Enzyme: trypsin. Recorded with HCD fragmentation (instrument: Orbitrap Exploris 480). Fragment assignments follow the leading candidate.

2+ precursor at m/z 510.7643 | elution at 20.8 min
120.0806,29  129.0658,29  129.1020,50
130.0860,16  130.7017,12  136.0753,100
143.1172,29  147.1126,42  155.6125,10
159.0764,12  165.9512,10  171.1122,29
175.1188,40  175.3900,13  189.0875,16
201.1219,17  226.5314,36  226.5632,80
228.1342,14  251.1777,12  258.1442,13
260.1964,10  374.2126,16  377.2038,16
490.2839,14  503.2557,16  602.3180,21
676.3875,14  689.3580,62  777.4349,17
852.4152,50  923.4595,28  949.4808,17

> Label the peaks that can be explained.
[(129.0658, "b2+"), (129.1020, "y1-H2O+"), (130.0860, "y1-NH3+"), (147.1126, "y1+"), (258.1442, "y2-H2O+"), (377.2038, "y3+"), (490.2839, "y4+"), (676.3875, "y6+"), (777.4349, "y7+"), (949.4808, "y9+")]

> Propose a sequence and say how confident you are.
AGDTSVLTEK 99%

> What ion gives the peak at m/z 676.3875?
The ion observed at m/z 676.3875 is y6+. It represents the last 6 residues (SVLTEK), charge 1+.

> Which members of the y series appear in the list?
y1, y3, y4, y6, y7 and y9.

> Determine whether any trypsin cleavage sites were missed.
None present.